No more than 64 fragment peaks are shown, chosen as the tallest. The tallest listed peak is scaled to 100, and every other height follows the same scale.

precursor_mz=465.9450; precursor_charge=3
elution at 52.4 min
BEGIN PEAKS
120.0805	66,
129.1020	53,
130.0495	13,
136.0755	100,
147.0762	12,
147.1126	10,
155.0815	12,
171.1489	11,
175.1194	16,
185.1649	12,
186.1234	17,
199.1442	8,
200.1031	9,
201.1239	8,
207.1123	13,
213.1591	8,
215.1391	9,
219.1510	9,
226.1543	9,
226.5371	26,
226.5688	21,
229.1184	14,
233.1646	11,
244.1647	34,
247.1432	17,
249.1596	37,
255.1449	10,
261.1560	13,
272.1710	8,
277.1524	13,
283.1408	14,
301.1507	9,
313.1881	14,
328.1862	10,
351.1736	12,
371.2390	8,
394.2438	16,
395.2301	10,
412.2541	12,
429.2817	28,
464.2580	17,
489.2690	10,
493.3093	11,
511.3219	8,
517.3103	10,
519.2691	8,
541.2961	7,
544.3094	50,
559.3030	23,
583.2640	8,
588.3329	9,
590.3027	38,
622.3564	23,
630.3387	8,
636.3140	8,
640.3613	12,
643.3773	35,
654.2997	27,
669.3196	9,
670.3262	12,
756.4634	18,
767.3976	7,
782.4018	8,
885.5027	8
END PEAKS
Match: QAIVVEIVDGKPK 99%
Molecular formula: C63H110N16O19
Monoisotopic mass: 1394.8133 Da
Error: -0.1 ppm
Matched intensity: 34%
Bonds covered: 10 of 12
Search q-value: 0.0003
Source protein: 4Fe-4S dicluster domain-containing protein (CBS1_03520, A0ABX5QQZ7)
Location: 55-67
Organism: Fervidobacterium changbaicum
Precursor neutral mass: 1394.813 Da
Cleavage: one end was not made by the enzyme
Identified fragments: 129.1020 y1-H2O+, 147.1126 y1+, 200.1031 b2+, 226.1543 y2-H2O+, 244.1647 y2+, 301.1507 int(DGK), 313.1881 b3+, 328.1862 int(VVE), 394.2438 b4-H2O+, 395.2301 b4-NH3+, 412.2541 b4+, 429.2817 y4+, 493.3093 b5-H2O+, 511.3219 b5+, 544.3094 y5+, 622.3564 b6-H2O+, 640.3613 b6+, 643.3773 y6+, 756.4634 y7+, 885.5027 y8+

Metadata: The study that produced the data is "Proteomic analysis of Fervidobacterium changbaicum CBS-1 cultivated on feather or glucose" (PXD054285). The sample material stems from Fervidobacterium changbaicum. Sample details: strain: CBS-1; genome: CP026721. Protease for the digest: trypsin. Data acquired on Orbitrap Exploris 480.